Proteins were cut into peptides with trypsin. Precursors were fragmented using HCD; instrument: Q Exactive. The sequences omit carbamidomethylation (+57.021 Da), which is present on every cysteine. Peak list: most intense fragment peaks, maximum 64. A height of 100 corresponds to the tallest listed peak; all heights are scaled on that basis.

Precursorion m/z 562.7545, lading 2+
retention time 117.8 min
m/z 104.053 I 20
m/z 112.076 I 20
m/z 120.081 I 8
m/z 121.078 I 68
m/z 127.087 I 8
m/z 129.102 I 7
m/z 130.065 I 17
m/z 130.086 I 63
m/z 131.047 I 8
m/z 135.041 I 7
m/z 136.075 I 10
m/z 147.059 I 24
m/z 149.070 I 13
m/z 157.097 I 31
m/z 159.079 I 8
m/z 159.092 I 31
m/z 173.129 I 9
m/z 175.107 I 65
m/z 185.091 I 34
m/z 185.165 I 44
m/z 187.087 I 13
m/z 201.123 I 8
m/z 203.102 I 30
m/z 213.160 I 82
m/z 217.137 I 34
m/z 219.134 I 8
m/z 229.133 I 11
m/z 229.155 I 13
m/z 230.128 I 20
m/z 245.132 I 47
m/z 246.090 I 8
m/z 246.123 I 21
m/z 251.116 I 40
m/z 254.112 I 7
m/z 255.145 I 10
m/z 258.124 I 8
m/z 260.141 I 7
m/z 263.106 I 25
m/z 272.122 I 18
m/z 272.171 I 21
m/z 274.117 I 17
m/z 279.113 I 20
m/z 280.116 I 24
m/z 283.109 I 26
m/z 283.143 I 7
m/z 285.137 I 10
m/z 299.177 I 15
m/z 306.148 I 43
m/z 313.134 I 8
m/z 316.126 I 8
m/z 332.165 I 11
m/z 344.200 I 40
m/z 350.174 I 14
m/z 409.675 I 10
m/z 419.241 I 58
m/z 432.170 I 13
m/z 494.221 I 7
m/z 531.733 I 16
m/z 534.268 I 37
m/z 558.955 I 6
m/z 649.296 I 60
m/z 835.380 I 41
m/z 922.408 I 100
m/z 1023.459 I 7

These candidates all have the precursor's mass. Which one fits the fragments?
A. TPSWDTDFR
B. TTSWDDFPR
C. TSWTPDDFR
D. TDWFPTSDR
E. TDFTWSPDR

B (TTSWDDFPR). Matched fragment ions of the b and y series: 1 for A, 8 for B, 2 for C, 1 for D and 1 for E.

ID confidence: high
Ion assignments: 120.081 = immonium F | 159.092 = immonium W | 175.107 = a2 | 185.091 = b2-H2O | 203.102 = b2 | 255.145 = y2-NH3 | 272.122 = b3-H2O | 272.171 = y2 | 409.675 = y6-NH3 2+ | 419.241 = y3 | 534.268 = y4 | 649.296 = y5 | 835.380 = y6 | 922.408 = y7 | 1023.459 = y8